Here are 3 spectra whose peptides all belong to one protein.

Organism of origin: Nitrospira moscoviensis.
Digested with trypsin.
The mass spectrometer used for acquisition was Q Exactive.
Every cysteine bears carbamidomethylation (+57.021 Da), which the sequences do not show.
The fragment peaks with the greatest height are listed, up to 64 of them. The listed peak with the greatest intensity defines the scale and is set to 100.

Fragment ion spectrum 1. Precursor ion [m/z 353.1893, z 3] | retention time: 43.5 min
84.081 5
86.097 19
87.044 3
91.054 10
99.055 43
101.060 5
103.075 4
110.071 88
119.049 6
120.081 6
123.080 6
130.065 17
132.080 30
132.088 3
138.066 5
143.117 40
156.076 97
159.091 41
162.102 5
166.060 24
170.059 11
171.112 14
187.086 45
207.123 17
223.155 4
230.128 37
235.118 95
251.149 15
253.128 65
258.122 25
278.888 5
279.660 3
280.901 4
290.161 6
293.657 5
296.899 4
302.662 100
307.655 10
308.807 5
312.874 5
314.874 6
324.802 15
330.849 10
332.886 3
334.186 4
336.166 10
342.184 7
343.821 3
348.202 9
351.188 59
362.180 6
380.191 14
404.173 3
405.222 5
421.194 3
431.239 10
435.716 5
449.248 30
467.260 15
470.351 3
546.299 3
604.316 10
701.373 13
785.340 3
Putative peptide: VAWPHLTPH
Confidence: 99%
Next best: nothing close
Interpreted peaks:
84.081 5 unassigned
86.097 19 immonium L/I
87.044 3 unassigned
91.054 10 unassigned
99.055 43 unassigned
101.060 5 unassigned
103.075 4 unassigned
110.071 88 immonium H
119.049 6 unassigned
120.081 6 unassigned
123.080 6 unassigned
130.065 17 unassigned
132.080 30 unassigned
132.088 3 unassigned
138.066 5 y1-18
143.117 40 a2
156.076 97 y1
159.091 41 immonium W
162.102 5 unassigned
166.060 24 unassigned
170.059 11 unassigned
171.112 14 b2
187.086 45 unassigned
207.123 17 unassigned
223.155 4 int. HL-28
230.128 37 int. AW-28
235.118 95 y2-18
251.149 15 int. HL
253.128 65 y2
258.122 25 int. AW
278.888 5 unassigned
279.660 3 unassigned
280.901 4 unassigned
290.161 6 unassigned
293.657 5 y5-18^2
296.899 4 unassigned
302.662 100 y5^2
307.655 10 unassigned
308.807 5 unassigned
312.874 5 unassigned
314.874 6 unassigned
324.802 15 unassigned
330.849 10 unassigned
332.886 3 unassigned
334.186 4 unassigned
336.166 10 y3-18
342.184 7 y6-18^2
343.821 3 unassigned
348.202 9 int. PHL
351.188 59 y6^2
362.180 6 unassigned
380.191 14 unassigned
404.173 3 unassigned
405.222 5 unassigned
421.194 3 int. WPH
431.239 10 unassigned
435.716 5 unassigned
449.248 30 y4-18
467.260 15 y4
470.351 3 unassigned
546.299 3 int. PHLTP
604.316 10 y5
701.373 13 y6
785.340 3 unassigned

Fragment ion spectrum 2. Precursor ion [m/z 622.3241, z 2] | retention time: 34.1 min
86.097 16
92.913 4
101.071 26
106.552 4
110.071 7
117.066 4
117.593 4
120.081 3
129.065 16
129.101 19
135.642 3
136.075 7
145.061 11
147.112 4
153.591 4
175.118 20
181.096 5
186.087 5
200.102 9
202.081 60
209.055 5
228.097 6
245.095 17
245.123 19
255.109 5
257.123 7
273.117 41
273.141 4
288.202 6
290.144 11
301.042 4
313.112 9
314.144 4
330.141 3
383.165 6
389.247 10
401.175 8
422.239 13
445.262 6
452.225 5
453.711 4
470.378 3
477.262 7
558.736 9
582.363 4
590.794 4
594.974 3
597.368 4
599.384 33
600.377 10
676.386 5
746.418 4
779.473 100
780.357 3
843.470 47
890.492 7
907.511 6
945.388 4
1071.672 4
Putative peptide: SGGAQPM(+15.99)PLTLR
Confidence: 99%
Next best: nothing close
Interpreted peaks:
86.097 16 immonium L/I
92.913 4 unassigned
101.071 26 immonium Q
106.552 4 unassigned
110.071 7 unassigned
117.066 4 a2
117.593 4 unassigned
120.081 3 unassigned
129.065 16 int. GA
129.101 19 unassigned
135.642 3 unassigned
136.075 7 unassigned
145.061 11 b2
147.112 4 unassigned
153.591 4 unassigned
175.118 20 y1
181.096 5 unassigned
186.087 5 int. GGA
200.102 9 int. AQ
202.081 60 b3
209.055 5 unassigned
228.097 6 unassigned
245.095 17 int. PM(+15.99)
245.123 19 a4
255.109 5 b4-18
257.123 7 int. GAQ
273.117 41 b4
273.141 4 unassigned
288.202 6 y2
290.144 11 unassigned
301.042 4 unassigned
313.112 9 unassigned
314.144 4 int. GGAQ
330.141 3 unassigned
383.165 6 b5-18
389.247 10 y3
401.175 8 b5
422.239 13 y7^2
445.262 6 unassigned
452.225 5 unassigned
453.711 4 unassigned
470.378 3 unassigned
477.262 7 y8-18^2
558.736 9 unassigned
582.363 4 y5-17
590.794 4 unassigned
594.974 3 unassigned
597.368 4 unassigned
599.384 33 y5
600.377 10 unassigned
676.386 5 unassigned
746.418 4 y6
779.473 100 y7-64
780.357 3 unassigned
843.470 47 y7
890.492 7 unassigned
907.511 6 unassigned
945.388 4 unassigned
1071.672 4 unassigned

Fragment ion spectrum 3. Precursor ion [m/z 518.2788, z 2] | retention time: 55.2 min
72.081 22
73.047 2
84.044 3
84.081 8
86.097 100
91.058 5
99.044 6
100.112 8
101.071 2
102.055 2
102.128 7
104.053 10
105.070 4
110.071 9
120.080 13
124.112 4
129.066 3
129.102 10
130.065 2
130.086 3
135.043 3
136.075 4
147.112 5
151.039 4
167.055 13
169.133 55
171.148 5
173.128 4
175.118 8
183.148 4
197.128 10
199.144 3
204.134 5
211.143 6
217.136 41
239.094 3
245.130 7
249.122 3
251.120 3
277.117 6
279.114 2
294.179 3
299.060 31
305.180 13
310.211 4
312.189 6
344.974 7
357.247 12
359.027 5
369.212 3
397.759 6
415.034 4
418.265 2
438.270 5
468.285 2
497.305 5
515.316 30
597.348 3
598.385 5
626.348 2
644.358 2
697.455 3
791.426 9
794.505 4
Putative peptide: IMFEPLTGK
Confidence: 99%
Next best: nothing close
Interpreted peaks:
72.081 22 unassigned
73.047 2 unassigned
84.044 3 immonium E-18
84.081 8 immonium K-17
86.097 100 immonium L/I
91.058 5 unassigned
99.044 6 unassigned
100.112 8 unassigned
101.071 2 unassigned
102.055 2 immonium E
102.128 7 unassigned
104.053 10 immonium M
105.070 4 unassigned
110.071 9 unassigned
120.080 13 immonium F
124.112 4 unassigned
129.066 3 unassigned
129.102 10 y1-18
130.065 2 unassigned
130.086 3 y1-17
135.043 3 unassigned
136.075 4 unassigned
147.112 5 y1
151.039 4 unassigned
167.055 13 unassigned
169.133 55 unassigned
171.148 5 unassigned
173.128 4 unassigned
175.118 8 unassigned
183.148 4 int. PL-28
197.128 10 unassigned
199.144 3 unassigned
204.134 5 y2
211.143 6 int. PL
217.136 41 a2
239.094 3 unassigned
245.130 7 b2
249.122 3 int. FE-28
251.120 3 int. MF-28
277.117 6 int. FE
279.114 2 int. MF
294.179 3 int. PLT-18
299.060 31 unassigned
305.180 13 y3
310.211 4 unassigned
312.189 6 int. PLT
344.974 7 unassigned
357.247 12 unassigned
359.027 5 unassigned
369.212 3 int. PLTG
397.759 6 unassigned
415.034 4 unassigned
418.265 2 y4
438.270 5 unassigned
468.285 2 unassigned
497.305 5 y5-18
515.316 30 y5
597.348 3 unassigned
598.385 5 unassigned
626.348 2 y6-18
644.358 2 y6
697.455 3 unassigned
791.426 9 y7
794.505 4 unassigned

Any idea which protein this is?
Plastocyanin-like domain-containing protein (NITMOv2_3660, A0A0K2GHG0).